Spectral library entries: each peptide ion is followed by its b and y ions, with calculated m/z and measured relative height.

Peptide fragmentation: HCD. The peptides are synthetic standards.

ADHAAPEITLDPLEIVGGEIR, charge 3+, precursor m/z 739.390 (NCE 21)
175.119 38 y1+
288.203 61 y2+
315.682 16 y6++
372.224 22 y7++
417.246 28 y3+
436.745 16 y8++
453.719 187 b9++
474.267 238 y4+
510.261 113 b10++
531.289 710 y5+
541.814 999 y10++
567.775 351 b11++
599.327 203 y11++
616.301 223 b12++
630.357 494 y6+
655.869 34 y12++
672.843 123 b13++
737.365 674 b14++
743.441 319 y7+
793.907 431 b15++
843.441 207 b16++
871.952 88 b17++
872.484 281 y8+
906.432 192 b9+
964.984 22 b19++
985.568 51 y9+
1019.516 190 b10+
1021.526 18 b20++
1082.620 305 y10+
1134.543 437 b11+
1197.647 108 y11+
1310.731 19 y12+
1344.679 26 b13+
1473.722 32 b14+

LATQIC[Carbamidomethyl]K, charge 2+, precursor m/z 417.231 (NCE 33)
147.113 999 y1+
185.128 407 b2+
307.143 644 y2+
420.228 431 y3+
548.286 201 y4+
649.334 698 y5+
720.371 478 y6+

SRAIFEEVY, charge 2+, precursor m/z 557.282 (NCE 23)
182.081 805 y1+
244.140 8 b2+
281.150 197 y2+
315.178 3 b3+
352.690 29 b6++
410.192 33 y3+
417.211 303 b7++
428.262 75 b4+
466.745 168 b8++
539.235 9 y4+
575.330 61 b5+
686.303 12 y5+
704.373 115 b6+
833.415 999 b7+
932.484 872 b8+

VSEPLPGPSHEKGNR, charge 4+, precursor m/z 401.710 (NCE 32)
175.119 169 y1+
187.108 116 b2+
289.162 11 y2+
308.826 21 y8+++
316.150 51 b3+
346.183 112 y3+
360.184 231 y10+++
370.694 190 y6++
413.203 166 b4+
414.210 134 y7++
462.736 386 y8++
473.244 11 y13+++
474.278 166 y4+
491.247 643 y9++
501.256 24 b10++
502.255 94 y14+++
526.287 46 b5+
539.773 999 y10++
596.315 11 y11++
603.321 238 y5+
740.380 119 y6+
827.412 111 y7+
924.465 29 y8+
981.486 58 y9+

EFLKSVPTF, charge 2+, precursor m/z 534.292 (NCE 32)
166.086 999 y1+
267.134 341 y2+
277.118 318 b2+
303.168 4 b5++
364.187 679 y3+
390.202 50 b3+
401.229 9 b7++
451.753 5 b8++
518.297 42 b4+
550.287 6 y5+
605.329 76 b5+
678.382 137 y6+
704.398 213 b6+
791.466 157 y7+
801.451 16 b7+
902.498 46 b8+
938.535 7 y8+

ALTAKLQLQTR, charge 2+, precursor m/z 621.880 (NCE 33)
175.119 670 y1+
185.128 282 b2+
276.167 109 y2+
286.176 255 b3+
357.213 118 b4+
404.225 132 y3+
443.777 227 y7++
479.296 621 y8++
517.309 296 y4+
529.819 479 y9++
645.368 451 y5+
758.452 999 y6+
886.547 393 y7+
957.584 250 y8+
1058.632 278 y9+

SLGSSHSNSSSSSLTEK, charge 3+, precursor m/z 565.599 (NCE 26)
147.113 16 y1+
201.123 133 b2+
258.145 13 b3+
276.155 7 y2+
332.679 6 y6++
377.203 14 y3+
577.319 18 y5+
632.294 33 y12++
664.351 27 y6+
675.810 24 y13++
719.326 37 y14++
747.837 999 y15++
751.383 50 y7+
804.379 23 y16++
838.415 23 y8+
857.375 7 b9+
925.447 17 y9+
1039.490 15 y10+
1126.522 17 y11+

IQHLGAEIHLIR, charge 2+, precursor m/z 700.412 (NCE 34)
175.119 320 y1+
242.150 77 b2+
288.203 47 y2+
379.209 474 b3+
401.287 70 y3+
492.293 36 b4+
511.311 23 y9++
538.346 71 y4+
579.841 388 y10++
651.430 118 y5+
749.394 36 b7+
780.473 89 y6+
851.510 83 y7+
908.531 999 y8+
1021.615 553 y9+
1158.674 285 y10+

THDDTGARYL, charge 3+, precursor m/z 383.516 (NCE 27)
132.102 324 y1+
239.114 284 b2+
295.165 77 y2+
354.141 126 b3+
427.691 146 b8++
451.266 378 y3+
469.168 391 b4+
509.223 63 b9++
522.303 606 y4+
570.215 66 b5+
579.325 999 y5+
627.237 75 b6+

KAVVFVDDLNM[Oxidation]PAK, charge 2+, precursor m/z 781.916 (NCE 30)
147.113 127 y1+
200.139 202 b2+
218.150 56 y2+
299.208 577 b3+
315.203 560 y3+
398.276 758 b4+
462.238 127 y4+
545.345 402 b5+
551.301 24 b10++
576.281 140 y5+
583.282 19 y10++
624.818 156 b11++
644.413 280 b6+
689.365 210 y6+
759.440 143 b7+
804.392 187 y7+
874.467 146 b8+
919.419 541 y8+
987.551 92 b9+
1018.487 569 y9+
1165.556 999 y10+
1248.629 158 b11+
1264.624 532 y11+
1363.693 203 y12+
1416.719 18 b13+
1434.730 142 y13+

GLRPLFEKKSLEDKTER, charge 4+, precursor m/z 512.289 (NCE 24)
175.119 179 y1+
267.156 227 y4++
304.162 43 y2+
324.669 999 y5++
327.214 44 b3+
342.713 65 b6++
369.200 63 y9+++
405.209 345 y3+
407.235 47 b7++
411.898 416 y10+++
454.912 39 y11+++
489.249 145 y8++
503.935 38 y12+++
505.284 177 b13+++
533.304 80 y4+
535.329 122 b9++
537.351 134 b5+
547.982 351 b14+++
553.296 363 y9++
573.981 59 y14+++
617.344 154 y10++
624.679 82 b16+++
648.331 75 y5+
681.865 88 y11++
684.419 120 b6+
699.909 656 b12++
757.422 168 b13++
777.374 37 y6+
813.462 241 b7+
941.557 46 b8+